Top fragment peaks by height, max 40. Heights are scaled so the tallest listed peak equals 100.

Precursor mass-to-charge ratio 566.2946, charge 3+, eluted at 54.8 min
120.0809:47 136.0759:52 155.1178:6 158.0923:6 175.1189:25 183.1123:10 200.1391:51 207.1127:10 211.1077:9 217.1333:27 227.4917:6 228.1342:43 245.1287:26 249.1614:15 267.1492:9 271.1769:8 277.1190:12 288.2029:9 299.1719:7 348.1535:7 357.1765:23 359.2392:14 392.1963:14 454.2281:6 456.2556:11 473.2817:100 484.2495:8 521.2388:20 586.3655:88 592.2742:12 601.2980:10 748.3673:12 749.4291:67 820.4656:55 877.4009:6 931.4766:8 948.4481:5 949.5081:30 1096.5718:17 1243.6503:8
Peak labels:
175.1189 → y1 +R
288.2029 → y2 +L
359.2392 → y3 +A
473.2817 → y4 +N
586.3655 → y5 +I
749.4291 → y6 +Y
820.4656 → y7 +A
949.5081 → y8 +E
1096.5718 → y9 +F
1243.6503 → y10 +F
228.1342 → b2 +NL
357.1765 → b3 +E
454.2281 → b4 +P
601.2980 → b5 +F
748.3673 → b6 +F
877.4009 → b7 +E
948.4481 → b8 +A
158.0923 → y1-NH3
271.1769 → y2-NH3
456.2556 → y4-NH3
211.1077 → b2-NH3
200.1391 → a2
217.1333 → internal PF-CO
245.1287 → internal PF
277.1190 → internal FE
299.1719 → internal INA
348.1535 → internal FEA
392.1963 → internal PFF
521.2388 → internal EPFF
592.2742 → internal PFFEA
120.0809 → imm(F)
136.0759 → imm(Y)
Matches: {"NLEPFFEAYINALR": "99%"}
Mods: none | Calculated monoisotopic mass: 1695.8621 Da | Precursor error: -0.1 ppm | Explained intensity: 92% | Bond coverage: 12 of 13 | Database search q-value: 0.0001 | Taxon: Bos taurus

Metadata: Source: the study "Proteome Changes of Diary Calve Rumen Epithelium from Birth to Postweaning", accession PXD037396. Taxon: Bos taurus. The study follows how the rumen epithelium of dairy calves changes in protein make-up from birth to after weaning. Male Holstein calves were sampled at day 0, 30, 60 and 90 of age, five per age. Their rumen epithelium was profiled by label-free shotgun proteomics. Conditions of this sample: strain: Holstein; material: rumen epithelium. Protease: trypsin. The peptide ions were fragmented by HCD; the mass spectrometer was Q Exactive HF.